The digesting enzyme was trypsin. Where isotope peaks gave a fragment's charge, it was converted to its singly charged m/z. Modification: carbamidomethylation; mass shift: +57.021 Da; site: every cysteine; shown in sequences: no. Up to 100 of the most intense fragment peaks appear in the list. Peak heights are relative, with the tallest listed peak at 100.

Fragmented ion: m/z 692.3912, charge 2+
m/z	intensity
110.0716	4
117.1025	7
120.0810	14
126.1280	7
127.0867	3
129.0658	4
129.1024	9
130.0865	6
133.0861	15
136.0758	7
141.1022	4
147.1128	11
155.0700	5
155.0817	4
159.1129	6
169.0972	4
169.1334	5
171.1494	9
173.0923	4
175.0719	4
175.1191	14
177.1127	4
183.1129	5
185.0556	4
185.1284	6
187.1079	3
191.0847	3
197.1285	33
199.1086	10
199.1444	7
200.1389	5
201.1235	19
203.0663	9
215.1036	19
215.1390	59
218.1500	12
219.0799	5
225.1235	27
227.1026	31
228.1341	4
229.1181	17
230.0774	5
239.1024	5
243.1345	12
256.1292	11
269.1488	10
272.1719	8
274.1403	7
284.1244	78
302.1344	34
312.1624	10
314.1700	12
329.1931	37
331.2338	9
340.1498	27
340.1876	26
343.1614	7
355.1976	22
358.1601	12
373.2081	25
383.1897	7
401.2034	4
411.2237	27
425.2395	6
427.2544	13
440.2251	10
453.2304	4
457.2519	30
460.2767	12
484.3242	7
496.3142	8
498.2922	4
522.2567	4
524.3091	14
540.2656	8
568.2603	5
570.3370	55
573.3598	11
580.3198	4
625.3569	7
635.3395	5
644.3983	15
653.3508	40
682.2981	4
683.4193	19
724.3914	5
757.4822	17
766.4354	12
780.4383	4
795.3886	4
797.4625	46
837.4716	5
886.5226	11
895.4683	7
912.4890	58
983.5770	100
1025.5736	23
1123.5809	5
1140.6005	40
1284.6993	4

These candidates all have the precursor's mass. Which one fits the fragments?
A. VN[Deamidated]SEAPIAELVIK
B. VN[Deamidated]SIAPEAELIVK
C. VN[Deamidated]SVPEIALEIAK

It is C, VN[Deamidated]SVPEIALEIAK.

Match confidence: 0.99
Interpreted peaks: 147.11 y1+; 218.15 y2+; 331.23 y3+; 460.28 y4+; 573.36 y5+; 644.40 y6+; 757.48 y7+; 886.52 y8+; 983.58 y9+; 1284.70 y12+; 215.10 b2+; 302.13 b3+; 401.20 b4+; 129.10 y1-H2O+; 130.09 y1-NH3+; 200.14 y2-H2O+; 201.12 y2-NH3+; 284.12 b3-H2O+; 383.19 b4-H2O+; 187.11 a2+; 274.14 a3+; 373.21 a4+; 314.17 int. EIA; 340.19 int. PEI; 411.22 int. PEIA; 427.25 int. EIAL; 524.31 int. PEIAL; 653.35 int. PEIALE